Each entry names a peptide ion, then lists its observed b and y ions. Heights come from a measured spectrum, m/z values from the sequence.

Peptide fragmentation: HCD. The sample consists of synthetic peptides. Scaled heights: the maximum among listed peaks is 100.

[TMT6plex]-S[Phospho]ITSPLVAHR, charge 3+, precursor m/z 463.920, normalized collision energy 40
156.5926 = 3 (y(2)^2+)
175.1190 = 89 (y(1))
192.1111 = 4 (y(3)^2+)
312.1779 = 15 (y(2))
346.7137 = 7 (y(6)^2+)
383.2150 = 60 (y(3))
397.1686 = 18 (b(1))
482.2834 = 100 (y(4))
510.2526 = 3 (b(2))
595.3674 = 44 (y(5))
692.4202 = 26 (y(6))
779.4523 = 3 (y(7))
908.4692 = 2 (b(6))

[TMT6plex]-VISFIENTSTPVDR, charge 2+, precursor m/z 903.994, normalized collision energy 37
175.1190 = 91 (y(1))
290.1459 = 5 (y(2))
329.2386 = 100 (b(1))
389.2143 = 1 (y(3))
442.3227 = 42 (b(2))
486.2671 = 25 (y(4))
529.3547 = 34 (b(3))
587.3148 = 6 (y(5))
674.3468 = 8 (y(6))
676.4232 = 30 (b(4))
775.3945 = 6 (y(7))
789.5072 = 21 (b(5))
889.4374 = 15 (y(8))
918.5498 = 17 (b(6))
1018.4800 = 10 (y(9))
1032.5928 = 7 (b(7))
1131.5641 = 9 (y(10))
1133.6404 = 4 (b(8))
1220.6724 = 3 (b(9))
1278.6324 = 8 (y(11))
1365.6644 = 18 (y(12))
1478.7485 = 17 (y(13))
1632.8682 = 4 (b(13))

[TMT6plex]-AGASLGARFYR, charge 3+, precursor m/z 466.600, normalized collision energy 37
120.0811 = 4 (imm F)
175.1190 = 36 (y(1))
301.2073 = 6 (b(1))
338.1823 = 10 (y(2))
356.6981 = 2 (y(5)^2+)
358.2288 = 18 (b(2))
385.2088 = 3 (y(6)^2+)
429.2659 = 53 (b(3))
441.7509 = 4 (y(7)^2+)
457.2745 = 15 (b(8)^2+)
485.2507 = 29 (y(3))
516.2979 = 100 (b(4))
520.7855 = 3 (y(9)^2+)
530.8087 = 5 (b(9)^2+)
549.2961 = 24 (y(10)^2+)
612.3403 = 15 (b(10)^2+)
629.3820 = 10 (b(5))
686.4034 = 16 (b(6))
757.4406 = 4 (b(7))
769.4104 = 5 (y(6))
882.4944 = 2 (y(7))
969.5265 = 3 (y(8))
1040.5636 = 4 (y(9))
1097.5851 = 3 (y(10))

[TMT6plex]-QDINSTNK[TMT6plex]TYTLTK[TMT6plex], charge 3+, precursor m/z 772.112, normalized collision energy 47
358.2288 = 33 (b(1))
376.2757 = 28 (y(1))
473.2557 = 100 (b(2))
477.3234 = 20 (y(2))
586.3398 = 12 (b(3))
590.4075 = 7 (y(3))
680.3853 = 2 (b(8)^2+)
691.4551 = 7 (y(4))
700.3827 = 13 (b(4))
730.9091 = 1 (b(9)^2+)
787.4147 = 4 (b(5))
854.5185 = 3 (y(5))
888.4624 = 2 (b(6))
955.5662 = 2 (y(6))
1002.5054 = 4 (b(7))

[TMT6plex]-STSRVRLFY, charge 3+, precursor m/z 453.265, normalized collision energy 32
182.0812 = 100 (y(1))
317.2022 = 19 (b(1))
329.1496 = 25 (y(2))
331.1952 = 33 (b(4)^2+)
418.2499 = 25 (b(2))
458.7799 = 19 (b(6)^2+)
505.2820 = 21 (b(3))
515.3220 = 8 (b(7)^2+)
521.2957 = 19 (y(8)^2+)
588.8561 = 6 (b(8)^2+)
697.4032 = 50 (y(5))

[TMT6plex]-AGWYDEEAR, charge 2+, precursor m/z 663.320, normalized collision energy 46
175.1190 = 100 (y(1))
246.1561 = 100 (y(2))
301.2073 = 38 (b(1))
358.2288 = 50 (b(2))
375.1987 = 20 (y(3))
504.2412 = 49 (y(4))
544.3081 = 48 (b(3))
619.2682 = 7 (y(5))
707.3714 = 12 (b(4))
782.3315 = 5 (y(6))
822.3984 = 55 (b(5))
951.4410 = 9 (b(6))
1025.4323 = 4 (y(8))
1080.4835 = 2 (b(7))

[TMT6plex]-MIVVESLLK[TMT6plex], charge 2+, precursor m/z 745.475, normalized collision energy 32
361.2107 = 98 (b(1))
376.2757 = 80 (y(1))
474.2948 = 100 (b(2))
489.3598 = 48 (y(2))
573.3632 = 95 (b(3))
602.4438 = 20 (y(3))
672.4316 = 57 (b(4))
689.4759 = 61 (y(4))
801.4742 = 52 (b(5))
818.5185 = 59 (y(5))
888.5062 = 28 (b(6))
917.5869 = 69 (y(6))
1001.5903 = 22 (b(7))
1016.6553 = 62 (y(7))
1114.6743 = 21 (b(8))
1129.7394 = 43 (y(8))

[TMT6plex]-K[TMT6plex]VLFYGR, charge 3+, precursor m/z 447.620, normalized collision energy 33
175.1190 = 40 (y(1))
232.1404 = 6 (y(2))
294.2177 = 45 (b(1)^2+)
343.7519 = 44 (b(2)^2+)
395.2037 = 12 (y(3))
400.2939 = 100 (b(3)^2+)
473.8281 = 100 (b(4)^2+)
542.2722 = 36 (y(4))
555.3598 = 44 (b(5)^2+)
583.8705 = 48 (b(6)^2+)
587.4281 = 3 (b(1))
655.3562 = 30 (y(5))
754.4246 = 24 (y(6))
799.5806 = 2 (b(3))
946.6490 = 2 (b(4))